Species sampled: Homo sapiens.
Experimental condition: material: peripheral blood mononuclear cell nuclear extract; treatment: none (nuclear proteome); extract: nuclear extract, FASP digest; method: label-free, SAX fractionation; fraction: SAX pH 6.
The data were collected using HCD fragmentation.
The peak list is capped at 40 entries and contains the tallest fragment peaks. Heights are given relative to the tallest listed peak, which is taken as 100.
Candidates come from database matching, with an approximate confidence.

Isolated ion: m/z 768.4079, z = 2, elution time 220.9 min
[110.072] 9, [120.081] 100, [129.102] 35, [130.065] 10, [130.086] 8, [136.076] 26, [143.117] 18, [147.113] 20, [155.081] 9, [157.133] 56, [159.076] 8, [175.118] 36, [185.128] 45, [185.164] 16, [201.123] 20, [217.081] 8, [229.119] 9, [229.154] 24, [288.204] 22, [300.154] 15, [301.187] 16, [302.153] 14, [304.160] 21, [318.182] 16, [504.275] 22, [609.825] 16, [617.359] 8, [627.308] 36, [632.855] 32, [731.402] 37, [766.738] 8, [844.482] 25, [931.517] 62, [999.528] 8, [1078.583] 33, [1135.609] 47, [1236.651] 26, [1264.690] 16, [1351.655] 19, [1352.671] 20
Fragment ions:
175.12: y1+
288.20: y2+
504.28: y4+
617.36: y5+
731.40: y6+
844.48: y7+
931.52: y8+
1078.58: y9+
1135.61: y10+
1236.65: y11+
185.13: b2+
300.15: b3+
609.83: y11-H2O++
157.13: a2+
159.08: internal-TG
201.12: internal-SL
217.08: internal-DT
229.12: internal-LD
120.08: F immonium
ID: ALDTGFSLNLSELR 0.99
Modifications: none
Molecular formula: C67H110N18O23
Error: +1.4 ppm
Share of listed intensity explained: 61%
Taxon: Homo sapiens
Residues the ladder does not order: A1-L2, S11-E12